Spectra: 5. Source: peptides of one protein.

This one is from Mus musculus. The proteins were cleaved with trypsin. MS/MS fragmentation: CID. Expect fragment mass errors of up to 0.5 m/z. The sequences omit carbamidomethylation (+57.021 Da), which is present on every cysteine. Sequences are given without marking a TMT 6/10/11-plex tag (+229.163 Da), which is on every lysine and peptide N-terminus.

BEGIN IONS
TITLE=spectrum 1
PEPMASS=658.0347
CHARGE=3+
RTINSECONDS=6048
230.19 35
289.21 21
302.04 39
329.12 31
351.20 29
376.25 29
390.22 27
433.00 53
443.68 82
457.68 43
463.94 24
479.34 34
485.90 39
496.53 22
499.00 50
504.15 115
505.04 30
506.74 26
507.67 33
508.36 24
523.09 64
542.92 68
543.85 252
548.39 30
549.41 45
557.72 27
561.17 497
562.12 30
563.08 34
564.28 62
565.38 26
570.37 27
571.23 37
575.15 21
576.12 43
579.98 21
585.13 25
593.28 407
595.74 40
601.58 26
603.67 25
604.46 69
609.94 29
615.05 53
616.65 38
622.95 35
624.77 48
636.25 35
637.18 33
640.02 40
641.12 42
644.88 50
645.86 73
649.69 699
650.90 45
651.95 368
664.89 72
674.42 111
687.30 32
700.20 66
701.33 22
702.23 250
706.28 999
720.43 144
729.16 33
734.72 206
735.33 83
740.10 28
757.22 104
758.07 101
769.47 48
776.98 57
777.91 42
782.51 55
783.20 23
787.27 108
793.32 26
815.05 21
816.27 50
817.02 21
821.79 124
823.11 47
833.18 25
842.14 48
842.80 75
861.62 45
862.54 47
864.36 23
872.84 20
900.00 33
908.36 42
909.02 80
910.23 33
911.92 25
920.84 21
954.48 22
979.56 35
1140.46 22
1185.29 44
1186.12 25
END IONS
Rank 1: LGSLEEDLVLIGNTGGR (confidence 99%)
Peak identities:
  289.21 y3
  390.22 y4
  504.15 y5
  561.17 y6
  674.42 y7
  787.27 y8
  443.68 y9²⁺
  543.85 b8²⁺
  593.28 b9²⁺
  649.69 b10²⁺
  706.28 b11²⁺
  735.33 b12²⁺
  651.95 p-H2O³⁺
  505.04 y5 iso1
  562.12 y6 iso1

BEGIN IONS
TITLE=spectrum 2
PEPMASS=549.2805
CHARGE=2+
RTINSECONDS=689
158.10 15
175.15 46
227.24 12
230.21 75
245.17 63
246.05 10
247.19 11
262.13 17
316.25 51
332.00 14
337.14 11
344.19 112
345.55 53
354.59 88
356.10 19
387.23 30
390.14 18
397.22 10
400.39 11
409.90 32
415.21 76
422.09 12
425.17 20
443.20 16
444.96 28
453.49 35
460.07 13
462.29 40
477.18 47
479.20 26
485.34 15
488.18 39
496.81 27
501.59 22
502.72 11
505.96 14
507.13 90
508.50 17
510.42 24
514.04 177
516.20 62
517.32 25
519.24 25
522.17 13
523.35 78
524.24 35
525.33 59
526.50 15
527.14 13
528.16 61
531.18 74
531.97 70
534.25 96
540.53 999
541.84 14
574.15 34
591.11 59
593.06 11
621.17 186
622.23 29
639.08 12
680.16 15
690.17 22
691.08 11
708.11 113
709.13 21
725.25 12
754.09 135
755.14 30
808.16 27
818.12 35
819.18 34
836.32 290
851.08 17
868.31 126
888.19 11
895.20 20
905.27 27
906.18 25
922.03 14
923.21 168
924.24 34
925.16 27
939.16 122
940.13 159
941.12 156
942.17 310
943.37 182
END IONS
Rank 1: NYNSQSR (confidence 99%)
Peak identities:
  175.15 y1
  477.18 y4
  591.11 y5
  754.09 y6
  344.19 b1
  507.13 b2
  621.17 b3
  708.11 b4
  836.32 b5
  923.21 b6
  574.15 y5-NH3
  690.17 b4-H2O
  818.12 b5-H2O
  905.27 b6-H2O
  479.20 a2
  540.53 p-H2O²⁺
  622.23 b3 iso1
  691.08 b4-H2O iso1
  709.13 b4 iso1
  755.14 y6 iso1
  924.24 b6 iso1

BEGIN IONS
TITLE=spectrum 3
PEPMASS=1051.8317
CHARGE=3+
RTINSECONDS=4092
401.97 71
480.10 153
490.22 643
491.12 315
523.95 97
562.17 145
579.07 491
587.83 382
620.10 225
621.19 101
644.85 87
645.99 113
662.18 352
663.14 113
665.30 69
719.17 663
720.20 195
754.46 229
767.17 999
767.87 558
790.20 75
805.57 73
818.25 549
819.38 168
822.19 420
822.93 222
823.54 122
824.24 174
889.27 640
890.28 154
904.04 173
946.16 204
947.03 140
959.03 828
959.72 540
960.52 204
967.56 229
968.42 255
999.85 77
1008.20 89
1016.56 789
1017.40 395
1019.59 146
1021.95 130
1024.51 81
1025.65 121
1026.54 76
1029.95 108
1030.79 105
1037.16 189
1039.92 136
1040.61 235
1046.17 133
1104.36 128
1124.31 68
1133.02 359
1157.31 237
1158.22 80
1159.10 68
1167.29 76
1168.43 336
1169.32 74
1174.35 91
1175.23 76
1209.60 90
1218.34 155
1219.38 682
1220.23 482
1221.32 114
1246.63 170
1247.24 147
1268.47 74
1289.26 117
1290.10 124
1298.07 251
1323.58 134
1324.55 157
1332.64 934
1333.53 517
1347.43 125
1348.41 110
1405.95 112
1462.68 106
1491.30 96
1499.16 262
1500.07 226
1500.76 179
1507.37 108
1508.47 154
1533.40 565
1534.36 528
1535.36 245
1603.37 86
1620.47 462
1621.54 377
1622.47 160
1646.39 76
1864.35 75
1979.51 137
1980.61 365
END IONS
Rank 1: NFEVVAGTGDQCLPFDQSHCGDGGK (confidence 99%)
Peak identities:
  490.22 y3
  662.18 y5
  822.19 y6
  480.10 y7²⁺
  1174.35 y9
  587.83 y9²⁺
  1289.26 y10
  1533.40 y12
  767.17 y12²⁺
  1646.39 y13
  824.24 y13²⁺
  904.04 y14²⁺
  1025.65 y16²⁺
  1133.02 y19²⁺
  1168.43 y20²⁺
  1218.34 y21²⁺
  1405.95 y24²⁺
  620.10 b3
  719.17 b4
  818.25 b5
  889.27 b6
  1219.38 b10
  1347.43 b11
  1507.37 b12
  754.46 b12²⁺
  1620.47 b13
  1246.63 b20²⁺
  1332.64 b22²⁺
  790.20 a5
  1104.36 b9 or y18²⁺
  1157.31 y9-NH3 or b19-H2O²⁺
  621.19 b3 iso1
  663.14 y5 iso1
  720.20 b4 iso1
  819.38 b5 iso1
  890.28 b6 iso1
  1175.23 y9 iso1
  1220.23 b10 iso1
  1348.41 b11 iso1
  1534.36 y12 iso1
  1621.54 b13 iso1

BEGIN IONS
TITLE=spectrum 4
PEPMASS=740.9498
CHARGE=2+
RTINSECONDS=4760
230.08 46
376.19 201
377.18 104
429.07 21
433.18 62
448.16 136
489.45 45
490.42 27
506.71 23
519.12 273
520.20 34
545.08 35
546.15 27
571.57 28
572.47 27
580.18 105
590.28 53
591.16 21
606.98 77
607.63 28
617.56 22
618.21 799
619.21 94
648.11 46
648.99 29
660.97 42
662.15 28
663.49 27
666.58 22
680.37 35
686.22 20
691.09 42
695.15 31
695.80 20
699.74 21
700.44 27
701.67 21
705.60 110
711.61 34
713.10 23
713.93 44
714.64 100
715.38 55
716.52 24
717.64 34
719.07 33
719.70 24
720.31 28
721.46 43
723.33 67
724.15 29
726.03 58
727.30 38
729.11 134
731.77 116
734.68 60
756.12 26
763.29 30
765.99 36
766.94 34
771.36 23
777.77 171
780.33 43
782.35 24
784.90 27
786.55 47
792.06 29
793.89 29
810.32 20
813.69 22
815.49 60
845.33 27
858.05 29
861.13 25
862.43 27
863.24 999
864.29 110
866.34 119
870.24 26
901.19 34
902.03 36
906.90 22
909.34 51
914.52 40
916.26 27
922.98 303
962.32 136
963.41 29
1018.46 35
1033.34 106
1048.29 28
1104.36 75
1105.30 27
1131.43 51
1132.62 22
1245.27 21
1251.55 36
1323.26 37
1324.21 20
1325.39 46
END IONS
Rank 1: FAAVPSVFGK (confidence 99%)
Peak identities:
  376.19 y1
  433.18 y2
  580.18 y3
  863.24 y6
  962.32 y7
  1033.34 y8
  448.16 b2
  519.12 b3
  618.21 b4
  715.38 b5
  1048.29 b8
  845.33 y6-H2O
  590.28 a4
  731.77 p-H2O²⁺
  520.20 b3 iso1
  619.21 b4 iso1
  716.52 b5 iso1
  864.29 y6 iso1
  963.41 y7 iso1

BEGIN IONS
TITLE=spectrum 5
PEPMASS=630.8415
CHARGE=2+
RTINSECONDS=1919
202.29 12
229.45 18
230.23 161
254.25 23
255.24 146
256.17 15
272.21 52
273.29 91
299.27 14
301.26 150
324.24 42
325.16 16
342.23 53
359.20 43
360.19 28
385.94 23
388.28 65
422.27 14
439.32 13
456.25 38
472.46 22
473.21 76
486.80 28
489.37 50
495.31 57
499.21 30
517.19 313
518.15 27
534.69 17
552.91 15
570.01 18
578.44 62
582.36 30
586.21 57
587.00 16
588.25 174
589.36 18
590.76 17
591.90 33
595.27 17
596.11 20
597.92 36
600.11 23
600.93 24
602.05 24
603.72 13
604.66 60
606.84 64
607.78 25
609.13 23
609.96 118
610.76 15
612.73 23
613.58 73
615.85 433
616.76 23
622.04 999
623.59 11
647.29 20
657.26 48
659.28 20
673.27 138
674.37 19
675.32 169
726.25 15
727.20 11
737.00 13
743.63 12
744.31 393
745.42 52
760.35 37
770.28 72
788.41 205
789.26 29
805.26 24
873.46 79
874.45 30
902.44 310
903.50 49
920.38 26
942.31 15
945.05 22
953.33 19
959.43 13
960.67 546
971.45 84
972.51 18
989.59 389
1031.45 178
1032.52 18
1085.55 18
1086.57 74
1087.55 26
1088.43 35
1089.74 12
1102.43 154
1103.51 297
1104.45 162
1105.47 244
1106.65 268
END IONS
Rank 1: ASEASLNSPR (confidence 99%)
Peak identities:
  272.21 y2
  359.20 y3
  473.21 y4
  586.21 y5
  673.27 y6
  744.31 y7
  873.46 y8
  960.67 y9
  301.26 b1
  388.28 b2
  517.19 b3
  588.25 b4
  675.32 b5
  788.41 b6
  902.44 b7
  989.59 b8
  1086.57 b9
  255.24 y2-NH3
  342.23 y3-NH3
  456.25 y4-NH3
  499.21 b3-H2O
  657.26 b5-H2O
  770.28 b6-H2O
  971.45 b8-H2O
  273.29 a1
  489.37 a3
  622.04 p-H2O²⁺
  518.15 b3 iso1
  589.36 b4 iso1
  674.37 y6 iso1
  745.42 y7 iso1
  789.26 b6 iso1
  903.50 b7 iso1
  1087.55 b9 iso1

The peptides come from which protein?
Teneurin-1 (Tenm1, Q9WTS4).